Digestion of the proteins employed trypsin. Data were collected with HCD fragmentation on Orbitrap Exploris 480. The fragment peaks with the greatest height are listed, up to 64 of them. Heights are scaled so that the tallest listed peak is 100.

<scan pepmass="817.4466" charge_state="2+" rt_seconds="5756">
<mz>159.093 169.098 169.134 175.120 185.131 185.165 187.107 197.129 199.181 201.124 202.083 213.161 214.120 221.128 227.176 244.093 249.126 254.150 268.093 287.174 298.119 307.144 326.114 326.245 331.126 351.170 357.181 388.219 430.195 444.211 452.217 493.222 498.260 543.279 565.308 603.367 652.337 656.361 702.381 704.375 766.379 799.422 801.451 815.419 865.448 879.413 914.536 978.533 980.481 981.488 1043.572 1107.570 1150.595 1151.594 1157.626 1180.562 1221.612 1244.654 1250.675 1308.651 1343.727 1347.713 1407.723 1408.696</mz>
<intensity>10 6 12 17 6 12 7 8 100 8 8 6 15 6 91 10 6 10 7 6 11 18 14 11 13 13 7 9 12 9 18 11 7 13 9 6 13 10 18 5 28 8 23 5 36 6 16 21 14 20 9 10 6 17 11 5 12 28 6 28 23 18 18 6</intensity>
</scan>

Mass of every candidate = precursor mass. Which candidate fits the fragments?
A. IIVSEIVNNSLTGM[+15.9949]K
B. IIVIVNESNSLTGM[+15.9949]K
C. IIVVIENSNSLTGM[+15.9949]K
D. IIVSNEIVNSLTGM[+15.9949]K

D; IIVSNEIVNSLTGM[+15.9949]K. The counts of b and y ions that match are 10 for A, 9 for B, 9 for C and 14 for D.

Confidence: 99%
Identified fragments:
ion	m/z
y3	351.170
y4	452.217
y5	565.308
y6	652.337
y7	766.379
y8	865.448
y9	978.533
y10	1107.570
y11	1221.612
y12	1308.651
y13	1407.723
b2	227.176
b3	326.245
b6	656.361
y3-CH4SO	287.174
y4-CH4SO	388.219
y7-CH4SO	702.381
y8-CH4SO	801.451
y9-CH4SO	914.536
y10-CH4SO	1043.572
y11-CH4SO	1157.626
y12-CH4SO	1244.654
y13-CH4SO	1343.727
a2	199.181
internal-VS-H2O	169.098
internal-IV-CO	185.165
internal-VS	187.107
internal-SL	201.124
internal-SN	202.083
internal-IV	213.161
internal-VN	214.120
internal-NE	244.093
internal-SNE	331.126
internal-VSNE	430.195
internal-SNEI	444.211